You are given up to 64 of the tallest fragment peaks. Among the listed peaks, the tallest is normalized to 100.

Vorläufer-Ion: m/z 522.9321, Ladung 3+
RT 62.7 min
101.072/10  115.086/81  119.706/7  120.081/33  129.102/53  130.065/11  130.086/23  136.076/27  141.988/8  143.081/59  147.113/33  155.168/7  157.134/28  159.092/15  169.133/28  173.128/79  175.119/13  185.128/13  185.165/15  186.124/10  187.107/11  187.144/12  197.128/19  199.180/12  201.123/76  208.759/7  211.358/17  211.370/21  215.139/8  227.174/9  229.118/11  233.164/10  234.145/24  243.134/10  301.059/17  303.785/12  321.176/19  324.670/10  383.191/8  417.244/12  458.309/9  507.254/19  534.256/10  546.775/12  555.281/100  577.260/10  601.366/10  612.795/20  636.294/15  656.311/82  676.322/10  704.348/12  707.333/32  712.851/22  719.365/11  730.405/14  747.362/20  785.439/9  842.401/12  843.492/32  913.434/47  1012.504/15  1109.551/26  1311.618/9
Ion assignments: -
Leading candidate: not identified
Neutral mass: 1565.774 Da

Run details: Organism: Actinia fragacea. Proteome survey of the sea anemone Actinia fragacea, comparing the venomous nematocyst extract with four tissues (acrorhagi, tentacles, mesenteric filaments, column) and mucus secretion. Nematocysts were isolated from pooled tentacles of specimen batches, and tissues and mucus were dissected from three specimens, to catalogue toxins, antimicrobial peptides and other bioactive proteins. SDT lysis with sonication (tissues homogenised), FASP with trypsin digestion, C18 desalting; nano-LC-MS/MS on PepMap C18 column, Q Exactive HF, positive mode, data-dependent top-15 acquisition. The sample: material: nematocysts; extract: SDT buffer protein extract, trypsin digest. Proteins were cut into peptides with trypsin. Measurements were performed with Q Exactive HF as the instrument.